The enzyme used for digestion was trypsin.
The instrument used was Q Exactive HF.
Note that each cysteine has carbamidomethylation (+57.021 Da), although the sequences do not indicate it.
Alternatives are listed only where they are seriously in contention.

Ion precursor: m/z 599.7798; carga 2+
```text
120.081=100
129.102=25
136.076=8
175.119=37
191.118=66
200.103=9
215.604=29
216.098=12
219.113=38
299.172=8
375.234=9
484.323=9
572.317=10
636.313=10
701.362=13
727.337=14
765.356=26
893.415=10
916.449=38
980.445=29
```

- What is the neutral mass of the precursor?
  1197.545 Da, calculated as (m/z − 1.00728) × 2.

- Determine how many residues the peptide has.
  Number of residues: 10.

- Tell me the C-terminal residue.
  Arginine [R].

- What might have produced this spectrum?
  FASQENM[+15.9949]VTR (very high)

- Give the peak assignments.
  120.081 → Imm-F
175.119 → y1
191.118 → a2
216.098 → int(SQ)
219.113 → b2
375.234 → y3
572.317 → y5-CH4SO
636.313 → y5
701.362 → y6-CH4SO
765.356 → y6
893.415 → y7
916.449 → y8-CH4SO
980.445 → y8

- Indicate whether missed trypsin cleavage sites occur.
  Count: 0.

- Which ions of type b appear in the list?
  b2.

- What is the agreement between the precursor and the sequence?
  The calculated value is m/z 599.7797, and the resulting error is +0.2 ppm.